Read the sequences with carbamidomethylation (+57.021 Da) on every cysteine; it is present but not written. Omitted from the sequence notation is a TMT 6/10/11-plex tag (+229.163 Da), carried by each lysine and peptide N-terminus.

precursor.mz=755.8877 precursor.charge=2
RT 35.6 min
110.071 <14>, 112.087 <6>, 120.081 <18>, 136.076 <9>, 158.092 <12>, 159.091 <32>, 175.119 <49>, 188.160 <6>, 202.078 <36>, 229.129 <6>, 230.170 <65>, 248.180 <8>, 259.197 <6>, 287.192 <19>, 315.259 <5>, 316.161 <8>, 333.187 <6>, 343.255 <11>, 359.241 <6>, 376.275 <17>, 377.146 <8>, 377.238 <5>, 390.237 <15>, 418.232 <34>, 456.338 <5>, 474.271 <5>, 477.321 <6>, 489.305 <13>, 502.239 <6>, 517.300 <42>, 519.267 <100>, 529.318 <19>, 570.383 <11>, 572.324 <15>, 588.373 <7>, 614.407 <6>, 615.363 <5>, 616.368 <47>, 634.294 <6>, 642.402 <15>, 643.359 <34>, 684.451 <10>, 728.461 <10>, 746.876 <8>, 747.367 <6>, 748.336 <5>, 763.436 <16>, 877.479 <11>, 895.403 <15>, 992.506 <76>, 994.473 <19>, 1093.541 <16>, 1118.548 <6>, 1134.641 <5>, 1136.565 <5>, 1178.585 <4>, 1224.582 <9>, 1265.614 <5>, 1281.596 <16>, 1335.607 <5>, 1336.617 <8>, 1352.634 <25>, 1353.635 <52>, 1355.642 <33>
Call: GMVVFNDWSAR, 0.99
PTMs: only the fixed ones; Formula: C65[13C]4H104N17[15N]O18S; Share of listed intensity explained: 63%; Cleavages seen: 10 of 10; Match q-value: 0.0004
Fragment assignments:
110.071 <14> "unknown", 112.087 <6> "imm(R-NH3)", 120.081 <18> "imm(F)", 136.076 <9> "unknown", 158.092 <12> "y1-NH3+", 159.091 <32> "imm(W)", 175.119 <49> "y1+", 188.160 <6> "unknown", 202.078 <36> "unknown", 229.129 <6> "y2-NH3+", 230.170 <65> "whole tag", 248.180 <8> "unknown", 259.197 <6> "a1+", 287.192 <19> "b1+", 315.259 <5> "unknown", 316.161 <8> "y3-NH3+", 333.187 <6> "y3+", 343.255 <11> "unknown", 359.241 <6> "unknown", 376.275 <17> "unknown", 377.146 <8> "int FND", 377.238 <5> "unknown", 390.237 <15> "a2+", 418.232 <34> "b2+", 456.338 <5> "unknown", 474.271 <5> "unknown", 477.321 <6> "unknown", 489.305 <13> "a3+", 502.239 <6> "y4-NH3+", 517.300 <42> "b3+", 519.267 <100> "y4+", 529.318 <19> "unknown", 570.383 <11> "unknown", 572.324 <15> "unknown", 588.373 <7> "a4+", 614.407 <6> "unknown", 615.363 <5> "unknown", 616.368 <47> "b4+", 634.294 <6> "y5+", 642.402 <15> "unknown", 643.359 <34> "unknown", 684.451 <10> "unknown", 728.461 <10> "unknown", 746.876 <8> "precursor-H2O++", 747.367 <6> "precursor-NH3++", 748.336 <5> "y6+", 763.436 <16> "b5+", 877.479 <11> "b6+", 895.403 <15> "y7+", 992.506 <76> "b7+", 994.473 <19> "y8+", 1093.541 <16> "y9+", 1118.548 <6> "unknown", 1134.641 <5> "unknown", 1136.565 <5> "unknown", 1178.585 <4> "b8+", 1224.582 <9> "y10+", 1265.614 <5> "b9+", 1281.596 <16> "unknown", 1335.607 <5> "unknown", 1336.617 <8> "unknown", 1352.634 <25> "unknown", 1353.635 <52> "unknown", 1355.642 <33> "unknown"

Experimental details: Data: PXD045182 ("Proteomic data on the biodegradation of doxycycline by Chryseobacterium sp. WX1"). The sample comes from Chryseobacterium sp. P567. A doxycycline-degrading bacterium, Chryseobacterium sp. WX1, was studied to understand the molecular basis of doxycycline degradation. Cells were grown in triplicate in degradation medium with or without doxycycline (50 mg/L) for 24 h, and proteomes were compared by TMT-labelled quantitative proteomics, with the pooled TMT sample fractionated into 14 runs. The sample: strain: WX1; material: cells; time: 24 h; medium: doxycycline degradation medium. Proteins were cut into peptides with trypsin. Instrument: Orbitrap Exploris 480, HCD.